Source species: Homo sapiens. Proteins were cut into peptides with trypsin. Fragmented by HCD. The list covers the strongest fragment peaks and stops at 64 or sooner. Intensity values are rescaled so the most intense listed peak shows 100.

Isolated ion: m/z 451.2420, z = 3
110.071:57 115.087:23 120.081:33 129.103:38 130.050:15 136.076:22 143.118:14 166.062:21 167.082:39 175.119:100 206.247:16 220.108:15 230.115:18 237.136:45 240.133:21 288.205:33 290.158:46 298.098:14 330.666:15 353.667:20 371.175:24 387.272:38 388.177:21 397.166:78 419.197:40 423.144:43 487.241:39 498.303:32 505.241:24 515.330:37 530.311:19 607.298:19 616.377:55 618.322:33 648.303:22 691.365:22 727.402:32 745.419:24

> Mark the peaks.
175.119 = y_1, 288.205 = y_2, 387.272 = y_3, 515.330 = y_4, 616.377 = y_5, 745.419 = y_6, 237.136 = b_2, 397.166 = b_3, 607.298 = b_5, 419.197 = b_7 2+, 498.303 = y_4-NH3, 727.402 = y_6-H2O, 618.322 = y_10-NH3 2+, 230.115 = int(TQ), 298.098 = int(HC[+57.0215]), 371.175 = int(C[+57.0215]PI), 110.071 = immonium H

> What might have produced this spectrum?
VHC[+57.0215]PIETQVLR
Confidence: 99%